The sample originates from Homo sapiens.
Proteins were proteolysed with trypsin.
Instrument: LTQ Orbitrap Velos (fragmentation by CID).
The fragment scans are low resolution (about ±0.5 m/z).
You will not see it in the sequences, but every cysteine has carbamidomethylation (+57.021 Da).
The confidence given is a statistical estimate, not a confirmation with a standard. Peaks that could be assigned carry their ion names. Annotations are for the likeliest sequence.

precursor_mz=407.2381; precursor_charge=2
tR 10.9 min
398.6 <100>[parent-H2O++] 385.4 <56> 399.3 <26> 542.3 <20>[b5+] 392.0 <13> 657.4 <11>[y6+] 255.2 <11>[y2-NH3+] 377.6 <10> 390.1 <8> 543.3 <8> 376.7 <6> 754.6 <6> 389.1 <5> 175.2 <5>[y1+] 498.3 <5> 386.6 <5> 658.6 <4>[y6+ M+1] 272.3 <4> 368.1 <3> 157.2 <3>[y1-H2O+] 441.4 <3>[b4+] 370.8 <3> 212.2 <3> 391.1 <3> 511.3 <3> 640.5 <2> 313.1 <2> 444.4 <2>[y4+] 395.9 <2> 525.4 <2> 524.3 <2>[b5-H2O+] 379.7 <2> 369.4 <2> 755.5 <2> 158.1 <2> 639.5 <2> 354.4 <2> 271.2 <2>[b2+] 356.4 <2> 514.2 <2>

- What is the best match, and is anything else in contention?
  RNVATPR (confident)

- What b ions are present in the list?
  b2, b4 and b5.